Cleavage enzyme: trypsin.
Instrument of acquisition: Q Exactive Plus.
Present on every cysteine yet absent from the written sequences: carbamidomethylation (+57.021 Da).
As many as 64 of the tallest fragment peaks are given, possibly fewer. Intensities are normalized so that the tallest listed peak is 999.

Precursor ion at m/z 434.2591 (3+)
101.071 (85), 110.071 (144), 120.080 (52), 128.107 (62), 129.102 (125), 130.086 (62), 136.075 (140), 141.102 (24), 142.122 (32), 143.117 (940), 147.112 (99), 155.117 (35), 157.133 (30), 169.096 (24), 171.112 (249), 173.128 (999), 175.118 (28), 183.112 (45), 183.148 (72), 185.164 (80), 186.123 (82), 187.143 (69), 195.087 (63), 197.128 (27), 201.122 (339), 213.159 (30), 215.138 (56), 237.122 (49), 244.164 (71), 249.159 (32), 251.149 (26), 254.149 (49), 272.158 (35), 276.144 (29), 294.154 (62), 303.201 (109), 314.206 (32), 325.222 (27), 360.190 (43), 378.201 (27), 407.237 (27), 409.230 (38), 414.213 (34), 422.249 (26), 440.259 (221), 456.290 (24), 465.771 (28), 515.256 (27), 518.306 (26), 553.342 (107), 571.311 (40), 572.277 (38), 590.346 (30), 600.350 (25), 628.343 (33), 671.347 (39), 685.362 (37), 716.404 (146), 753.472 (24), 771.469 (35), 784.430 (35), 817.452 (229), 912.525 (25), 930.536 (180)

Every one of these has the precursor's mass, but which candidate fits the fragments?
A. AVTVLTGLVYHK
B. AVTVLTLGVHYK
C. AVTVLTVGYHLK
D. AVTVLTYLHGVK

Answer: D

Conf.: confident
Interpreted peaks:
| m/z | ion |
|---|---|
| 110.07 | Imm-H |
| 129.10 | y1-H2O+ |
| 130.09 | y1-NH3+ |
| 136.08 | Imm-Y |
| 143.12 | a2+ |
| 147.11 | y1+ |
| 171.11 | b2+ |
| 173.13 | int. VT-CO |
| 183.11 | int. VT-H2O |
| 185.16 | int. VL-CO |
| 187.14 | int. LT-CO |
| 195.09 | int. HG |
| 197.13 | int. LT-H2O |
| 201.12 | int. VT |
| 213.16 | int. VL |
| 215.14 | int. LT |
| 244.16 | a3+ |
| 251.15 | int. LH |
| 254.15 | b3-H2O+ |
| 272.16 | b3+ |
| 294.15 | int. HGV |
| 303.20 | y3+ |
| 314.21 | int. TVL |
| 360.19 | int. LTY-H2O |
| 378.20 | int. LTY |
| 407.24 | int. LHGV |
| 409.23 | y7++ |
| 414.21 | int. YLH |
| 422.25 | y4-H2O+ |
| 440.26 | y4+ |
| 465.77 | y8++ |
| 515.26 | int. TYLH |
| 553.34 | y5+ |
| 716.40 | y6+ |
| 817.45 | y7+ |
| 912.53 | y8-H2O+ |
| 930.54 | y8+ |